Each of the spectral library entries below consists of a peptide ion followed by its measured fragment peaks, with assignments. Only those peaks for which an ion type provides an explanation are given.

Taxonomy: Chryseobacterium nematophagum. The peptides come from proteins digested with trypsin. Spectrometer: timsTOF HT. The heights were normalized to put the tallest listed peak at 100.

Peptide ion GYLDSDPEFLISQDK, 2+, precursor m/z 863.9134
- (477.23) 64 "y4"
- (518.23) 11 "b5-H2O"
- (590.31) 11 "y5"
- (633.24) 16 "b6-H2O"
- (651.27) 29 "b6"
- (703.40) 16 "y6"
- (854.90) 14 "precursor-H2O²⁺"
- (1076.56) 100 "y9"
- (1191.59) 13 "y10"
- (1250.59) 20 "b11"
- (1278.61) 26 "y11"
- (1393.67) 14 "y12"
- (1669.82) 17 "y14"
Reliability: near certain

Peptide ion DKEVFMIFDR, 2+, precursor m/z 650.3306
- (244.13) 5 "b2"
- (355.16) 16 "b3-H2O"
- (373.17) 29 "b3"
- (420.19) 5 "y3-NH3"
- (444.25) 10 "a4"
- (472.24) 12 "b4"
- (550.30) 12 "y4"
- (681.34) 41 "y5"
- (828.41) 100 "y6"
- (927.47) 77 "y7"
- (1038.52) 10 "y8-H2O"
- (1056.52) 47 "y8"
- (1184.61) 14 "y9"
- (1299.64) 90 "precursor"
Reliability: near certain